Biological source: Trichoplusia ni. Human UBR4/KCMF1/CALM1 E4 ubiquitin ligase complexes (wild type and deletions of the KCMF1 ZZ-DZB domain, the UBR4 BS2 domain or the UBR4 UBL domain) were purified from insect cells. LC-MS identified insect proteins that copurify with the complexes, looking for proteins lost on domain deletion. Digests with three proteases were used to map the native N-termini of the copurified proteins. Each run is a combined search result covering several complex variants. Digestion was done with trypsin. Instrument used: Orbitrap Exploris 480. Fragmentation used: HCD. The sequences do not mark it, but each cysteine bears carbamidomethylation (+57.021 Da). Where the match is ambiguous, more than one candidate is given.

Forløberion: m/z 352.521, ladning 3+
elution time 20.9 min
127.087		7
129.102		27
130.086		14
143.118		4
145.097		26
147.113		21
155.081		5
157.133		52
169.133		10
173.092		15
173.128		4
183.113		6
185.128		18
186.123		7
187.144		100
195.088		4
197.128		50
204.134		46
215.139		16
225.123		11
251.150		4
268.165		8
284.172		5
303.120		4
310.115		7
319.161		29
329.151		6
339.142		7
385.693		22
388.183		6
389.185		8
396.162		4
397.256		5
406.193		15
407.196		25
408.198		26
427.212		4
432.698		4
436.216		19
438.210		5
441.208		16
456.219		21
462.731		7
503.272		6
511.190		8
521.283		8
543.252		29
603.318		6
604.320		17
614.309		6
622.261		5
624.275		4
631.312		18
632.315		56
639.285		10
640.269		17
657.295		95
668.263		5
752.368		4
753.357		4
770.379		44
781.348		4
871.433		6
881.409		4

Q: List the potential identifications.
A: {"LATLNSHGDK": "98%"}

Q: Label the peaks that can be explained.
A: 187.144 = internal TL-28, 657.295 = y6, 157.133 = a2, 197.128 = internal TL-18, 770.379 = y7, 319.161 = y3, 543.252 = y5, 129.102 = y1-18, 145.097 = internal AT-28, 385.693 = y7^2, 147.113 = y1, 456.219 = y4, 436.216 = y8^2, 185.128 = b2, 640.269 = y6-17, 215.139 = internal TL, 173.092 = internal AT, 130.086 = y1-17, 639.285 = y6-18, 268.165 = b3-18, 339.142 = internal NSH, 462.731 = y9-18^2, 310.115 = internal HGD, 871.433 = y8, 329.151 = y6^2, 155.081 = internal AT-18, 438.210 = y4-18, 427.212 = y8-18^2, 396.162 = internal NSHG, 752.368 = y7-18, 753.357 = y7-17, 195.088 = internal HG